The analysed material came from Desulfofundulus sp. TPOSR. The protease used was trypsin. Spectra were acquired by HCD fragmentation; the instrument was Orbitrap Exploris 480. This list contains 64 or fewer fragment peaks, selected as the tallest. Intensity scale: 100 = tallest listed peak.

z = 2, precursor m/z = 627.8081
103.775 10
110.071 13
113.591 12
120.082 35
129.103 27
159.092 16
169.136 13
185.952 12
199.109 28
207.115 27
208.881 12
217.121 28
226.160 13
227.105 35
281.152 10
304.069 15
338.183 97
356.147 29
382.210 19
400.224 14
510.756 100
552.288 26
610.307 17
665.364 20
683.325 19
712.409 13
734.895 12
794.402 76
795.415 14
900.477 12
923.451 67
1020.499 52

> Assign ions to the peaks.
338.183 y2 +YR, 552.288 y4 +VD, 665.364 y5 +L, 794.402 y6 +E, 923.451 y7 +E, 1020.499 y8 +P, 510.756 y8²⁺, 207.115 a2, 199.109 internal PE-CO, 227.105 internal PE, 356.147 internal PEE, 683.325 internal PEELVD, 120.082 imm F

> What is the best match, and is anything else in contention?
FSPEELVDYR
Confidence in the match: 0.99